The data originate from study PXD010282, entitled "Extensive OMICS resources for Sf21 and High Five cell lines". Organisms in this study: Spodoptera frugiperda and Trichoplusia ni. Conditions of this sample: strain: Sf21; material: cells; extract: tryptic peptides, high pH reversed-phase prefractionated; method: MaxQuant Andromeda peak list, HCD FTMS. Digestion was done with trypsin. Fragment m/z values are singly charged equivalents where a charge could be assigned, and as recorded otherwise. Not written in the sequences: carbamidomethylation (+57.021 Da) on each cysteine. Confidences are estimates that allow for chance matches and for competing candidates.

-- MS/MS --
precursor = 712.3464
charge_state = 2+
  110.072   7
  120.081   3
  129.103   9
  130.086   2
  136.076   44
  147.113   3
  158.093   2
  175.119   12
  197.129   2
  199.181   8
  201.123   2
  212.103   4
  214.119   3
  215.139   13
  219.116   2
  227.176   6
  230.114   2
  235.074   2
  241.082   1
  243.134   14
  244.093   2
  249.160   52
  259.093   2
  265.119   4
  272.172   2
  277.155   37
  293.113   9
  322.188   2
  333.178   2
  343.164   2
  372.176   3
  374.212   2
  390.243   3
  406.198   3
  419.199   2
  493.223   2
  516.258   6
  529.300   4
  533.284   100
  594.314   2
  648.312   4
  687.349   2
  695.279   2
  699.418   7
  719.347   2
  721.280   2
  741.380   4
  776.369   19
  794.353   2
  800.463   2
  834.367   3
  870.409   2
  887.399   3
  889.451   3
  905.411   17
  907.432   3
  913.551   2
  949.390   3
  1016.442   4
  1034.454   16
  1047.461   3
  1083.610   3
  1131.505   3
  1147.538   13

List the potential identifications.
YLLEEGADPNFR
Chance of being right: 0.99

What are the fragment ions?
533.284 (y4), 249.160 (a2), 136.076 (imm. Y), 277.155 (b2), 905.411 (y8), 1034.454 (y9), 243.134 (int LE), 1147.538 (y10), 215.139 (int LE-CO), 175.119 (y1), 199.181 (int LL-CO), 516.258 (y4-NH3), 227.176 (int LL), 1016.442 (y9-H2O), 212.103 (int PN), 120.081 (imm. F), 887.399 (y8-H2O), 390.243 (b3), 372.176 (int LEE), 259.093 (int EE), 322.188 (y2), 719.347 (y6), 158.093 (y1-NH3), 244.093 (int GAD), 241.082 (int EE-H2O)

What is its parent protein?
SFRICE_028880 (SFRICE_028880, A0A2H1V2H2, Spodoptera frugiperda), residues 95 to 106 (not unique: other genes encoding it, 2).

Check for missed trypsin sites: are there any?
None.